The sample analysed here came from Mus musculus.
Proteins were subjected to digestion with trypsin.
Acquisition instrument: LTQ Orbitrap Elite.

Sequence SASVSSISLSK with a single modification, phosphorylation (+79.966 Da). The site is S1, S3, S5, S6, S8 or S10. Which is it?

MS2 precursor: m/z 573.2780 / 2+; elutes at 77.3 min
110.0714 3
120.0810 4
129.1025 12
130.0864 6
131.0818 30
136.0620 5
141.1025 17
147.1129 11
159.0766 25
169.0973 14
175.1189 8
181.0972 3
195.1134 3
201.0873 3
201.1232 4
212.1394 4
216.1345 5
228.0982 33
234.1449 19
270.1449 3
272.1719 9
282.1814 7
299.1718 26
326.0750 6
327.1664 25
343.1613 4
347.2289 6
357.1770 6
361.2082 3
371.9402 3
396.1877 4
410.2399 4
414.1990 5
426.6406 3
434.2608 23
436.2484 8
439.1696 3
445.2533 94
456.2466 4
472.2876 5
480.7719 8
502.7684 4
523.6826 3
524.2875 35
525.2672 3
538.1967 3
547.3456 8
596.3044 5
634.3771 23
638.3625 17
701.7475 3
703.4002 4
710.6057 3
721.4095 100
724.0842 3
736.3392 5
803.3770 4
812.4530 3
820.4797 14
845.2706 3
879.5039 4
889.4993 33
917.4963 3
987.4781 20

Agreement with b2 at 159.0766 and y9 at 987.4781 is found for S3 but not for S1. Checked against b3 at 326.0750, y7 at 721.4095 and y8 at 820.4797: S3 fits, no fit for S5. Looking at y6 at 634.3771, y7 at 721.4095 and y8 at 820.4797, the match is with S3, not with S6. SAS(+79.97)VSSISLSK, with S3 as the site.

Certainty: 99%
Peak identities: [(721.4095, "y7"), (445.2533, "y9-98^2"), (524.2875, "p-98^2"), (889.4993, "y9-98"), (228.0982, "b3-98"), (131.0818, "a2"), (159.0766, "b2"), (327.1664, "b4-98"), (634.3771, "y6"), (434.2608, "y4"), (987.4781, "y9"), (234.1449, "y2"), (820.4797, "y8"), (129.1025, "y1-18"), (147.1129, "y1"), (480.7719, "y10-98^2"), (547.3456, "y5"), (130.0864, "y1-17"), (326.0750, "b3"), (347.2289, "y3"), (414.1990, "b5-98"), (216.1345, "y2-18"), (703.4002, "y7-18"), (201.1232, "SI internal"), (361.2082, "y7^2")]